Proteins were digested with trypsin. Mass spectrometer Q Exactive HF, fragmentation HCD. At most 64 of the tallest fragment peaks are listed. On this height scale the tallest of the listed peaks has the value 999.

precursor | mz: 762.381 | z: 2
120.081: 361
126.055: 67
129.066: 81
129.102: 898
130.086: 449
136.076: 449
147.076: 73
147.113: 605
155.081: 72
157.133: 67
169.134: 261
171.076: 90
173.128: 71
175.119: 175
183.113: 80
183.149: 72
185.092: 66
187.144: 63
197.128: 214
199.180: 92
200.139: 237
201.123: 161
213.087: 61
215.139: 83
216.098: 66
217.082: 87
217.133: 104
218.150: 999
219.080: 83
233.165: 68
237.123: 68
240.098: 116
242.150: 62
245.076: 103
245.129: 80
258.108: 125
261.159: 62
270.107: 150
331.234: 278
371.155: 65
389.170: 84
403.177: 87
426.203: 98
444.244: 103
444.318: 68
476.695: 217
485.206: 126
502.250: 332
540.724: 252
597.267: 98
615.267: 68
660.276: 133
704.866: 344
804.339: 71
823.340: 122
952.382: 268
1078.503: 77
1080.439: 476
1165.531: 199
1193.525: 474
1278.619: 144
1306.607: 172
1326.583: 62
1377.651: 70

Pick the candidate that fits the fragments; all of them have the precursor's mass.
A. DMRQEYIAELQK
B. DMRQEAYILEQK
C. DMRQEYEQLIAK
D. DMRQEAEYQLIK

DMRQEYEQLIAK, listed as C.

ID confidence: 0.99
Annotated peaks: 147.113: y1, 218.150: y2, 331.234: y3, 444.318: y4, 704.866: y11(2+), 403.177: b3, 660.276: b5, 823.340: b6, 952.382: b7, 476.695: b7(2+), 1080.439: b8, 540.724: b8(2+), 1193.525: b9, 597.267: b9(2+), 1306.607: b10, 1377.651: b11, 129.102: y1-18, 130.086: y1-17, 200.139: y2-18, 201.123: y2-17, 219.080: a2, 1165.531: a9, 1278.619: a10, 240.098: int. QE-18, 242.150: int. QL, 258.108: int. QE, 136.076: imm Y